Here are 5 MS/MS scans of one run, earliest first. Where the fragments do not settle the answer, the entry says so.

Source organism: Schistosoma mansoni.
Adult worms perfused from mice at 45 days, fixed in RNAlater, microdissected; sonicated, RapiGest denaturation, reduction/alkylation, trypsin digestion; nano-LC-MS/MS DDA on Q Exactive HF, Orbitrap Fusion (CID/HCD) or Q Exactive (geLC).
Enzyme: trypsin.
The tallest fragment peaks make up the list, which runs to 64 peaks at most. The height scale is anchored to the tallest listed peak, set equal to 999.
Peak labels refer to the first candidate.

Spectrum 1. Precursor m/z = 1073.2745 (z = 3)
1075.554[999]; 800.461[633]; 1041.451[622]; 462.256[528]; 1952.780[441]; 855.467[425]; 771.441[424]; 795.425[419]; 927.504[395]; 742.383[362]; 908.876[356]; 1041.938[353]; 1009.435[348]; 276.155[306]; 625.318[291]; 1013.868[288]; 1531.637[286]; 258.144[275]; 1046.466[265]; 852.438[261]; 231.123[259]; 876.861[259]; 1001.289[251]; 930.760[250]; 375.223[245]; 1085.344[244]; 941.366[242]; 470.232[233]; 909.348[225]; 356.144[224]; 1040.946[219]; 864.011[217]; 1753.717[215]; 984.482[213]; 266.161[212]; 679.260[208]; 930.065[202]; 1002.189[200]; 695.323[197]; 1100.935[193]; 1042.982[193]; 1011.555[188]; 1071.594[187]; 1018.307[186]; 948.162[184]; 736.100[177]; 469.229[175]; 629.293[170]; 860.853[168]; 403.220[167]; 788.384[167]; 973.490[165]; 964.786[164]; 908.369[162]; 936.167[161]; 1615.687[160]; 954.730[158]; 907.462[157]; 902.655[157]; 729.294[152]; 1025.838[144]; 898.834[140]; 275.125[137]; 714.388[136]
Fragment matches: none made
Match: unknown
Several fragments fit a peptide of similar m/z: KHHM[Oxidation]M[Oxidation]GETDEEYYSVEK, charge 2, m/z 1072.95; its peaks: b2 266.161, y2 276.155, y3 375.223, b3 403.220, y4 462.256, y5 625.318, y6 788.384, y8 1046.466

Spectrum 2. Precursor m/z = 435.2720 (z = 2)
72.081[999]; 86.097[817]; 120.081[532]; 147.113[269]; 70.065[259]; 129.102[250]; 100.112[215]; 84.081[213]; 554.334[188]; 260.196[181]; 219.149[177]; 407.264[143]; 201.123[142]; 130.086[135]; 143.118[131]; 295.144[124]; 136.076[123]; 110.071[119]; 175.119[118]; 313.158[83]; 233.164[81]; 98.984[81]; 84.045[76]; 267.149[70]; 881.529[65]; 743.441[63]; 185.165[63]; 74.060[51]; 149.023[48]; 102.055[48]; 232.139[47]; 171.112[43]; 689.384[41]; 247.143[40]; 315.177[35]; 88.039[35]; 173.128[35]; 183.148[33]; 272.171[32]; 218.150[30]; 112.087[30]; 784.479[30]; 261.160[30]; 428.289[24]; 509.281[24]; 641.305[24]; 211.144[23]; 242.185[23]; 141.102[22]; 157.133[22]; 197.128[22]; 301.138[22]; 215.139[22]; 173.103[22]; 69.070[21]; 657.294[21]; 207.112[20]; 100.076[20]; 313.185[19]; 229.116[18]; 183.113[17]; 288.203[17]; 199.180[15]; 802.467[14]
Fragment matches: none made
Match: none found

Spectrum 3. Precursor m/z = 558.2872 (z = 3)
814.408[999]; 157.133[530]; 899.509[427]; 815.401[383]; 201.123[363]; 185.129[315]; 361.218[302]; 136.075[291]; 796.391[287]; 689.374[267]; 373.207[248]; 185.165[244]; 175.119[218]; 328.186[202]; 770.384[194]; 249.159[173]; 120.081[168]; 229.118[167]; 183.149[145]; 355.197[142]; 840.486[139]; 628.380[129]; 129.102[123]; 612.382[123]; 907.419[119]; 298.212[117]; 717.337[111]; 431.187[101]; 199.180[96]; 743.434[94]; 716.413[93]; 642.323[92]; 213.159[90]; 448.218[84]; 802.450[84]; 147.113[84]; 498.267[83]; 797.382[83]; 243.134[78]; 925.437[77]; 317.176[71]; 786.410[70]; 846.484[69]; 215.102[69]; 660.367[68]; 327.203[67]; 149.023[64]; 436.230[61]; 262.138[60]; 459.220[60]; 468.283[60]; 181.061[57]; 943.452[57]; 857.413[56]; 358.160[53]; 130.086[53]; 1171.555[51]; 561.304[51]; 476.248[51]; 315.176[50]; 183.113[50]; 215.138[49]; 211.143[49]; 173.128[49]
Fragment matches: none made
Match: none found

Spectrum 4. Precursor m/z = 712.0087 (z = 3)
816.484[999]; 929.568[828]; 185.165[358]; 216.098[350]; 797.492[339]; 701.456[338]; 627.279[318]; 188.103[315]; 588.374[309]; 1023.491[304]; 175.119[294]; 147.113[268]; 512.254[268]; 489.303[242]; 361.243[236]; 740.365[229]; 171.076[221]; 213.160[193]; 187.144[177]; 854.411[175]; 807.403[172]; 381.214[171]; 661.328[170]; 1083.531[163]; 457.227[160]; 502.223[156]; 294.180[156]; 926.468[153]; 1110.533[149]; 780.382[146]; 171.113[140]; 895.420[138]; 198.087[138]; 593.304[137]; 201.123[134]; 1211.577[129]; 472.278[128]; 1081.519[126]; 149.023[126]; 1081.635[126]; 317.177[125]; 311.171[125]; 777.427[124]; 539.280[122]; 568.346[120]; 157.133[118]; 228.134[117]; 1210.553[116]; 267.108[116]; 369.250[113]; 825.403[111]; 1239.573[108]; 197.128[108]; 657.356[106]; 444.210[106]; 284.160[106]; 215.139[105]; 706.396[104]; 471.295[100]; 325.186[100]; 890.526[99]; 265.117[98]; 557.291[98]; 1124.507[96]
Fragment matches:
175.119,y1
457.227,y8-NH3(2+)
539.280,y9(2+)
Match: SSGSTPTVQDPFQLNTGNQR, 0.40; alternatively TLEGGYESGFNRAKSNEFK, 0.10
The evidence is split between these peptides.

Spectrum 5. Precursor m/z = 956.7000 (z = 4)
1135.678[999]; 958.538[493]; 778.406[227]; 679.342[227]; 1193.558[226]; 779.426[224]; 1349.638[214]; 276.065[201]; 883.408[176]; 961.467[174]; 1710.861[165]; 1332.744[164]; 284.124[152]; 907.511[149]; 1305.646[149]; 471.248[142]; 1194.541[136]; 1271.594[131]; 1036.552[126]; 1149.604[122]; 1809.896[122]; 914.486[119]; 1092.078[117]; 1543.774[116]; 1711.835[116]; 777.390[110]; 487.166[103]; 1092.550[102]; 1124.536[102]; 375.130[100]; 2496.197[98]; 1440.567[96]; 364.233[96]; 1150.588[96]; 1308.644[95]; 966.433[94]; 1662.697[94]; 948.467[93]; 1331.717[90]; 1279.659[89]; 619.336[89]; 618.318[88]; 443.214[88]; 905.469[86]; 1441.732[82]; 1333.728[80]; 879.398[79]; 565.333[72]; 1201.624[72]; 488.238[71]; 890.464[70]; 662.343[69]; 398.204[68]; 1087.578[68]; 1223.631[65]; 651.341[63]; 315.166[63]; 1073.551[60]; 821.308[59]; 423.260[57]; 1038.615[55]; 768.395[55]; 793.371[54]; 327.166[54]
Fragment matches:
423.260,y3
565.333,y5
779.426,y7
821.308,b14(2+)
890.464,y15-H2O(2+)
907.511,y8
1036.552,y9
1092.078,y20(2+)
1201.624,y22-NH3(2+)
1440.567,b13-CH4SO
1441.732,y12
Match: NADM[Oxidation]HEDM[Oxidation]QETAVHTAAAALDKYEIEKDVAAYIK, 0.60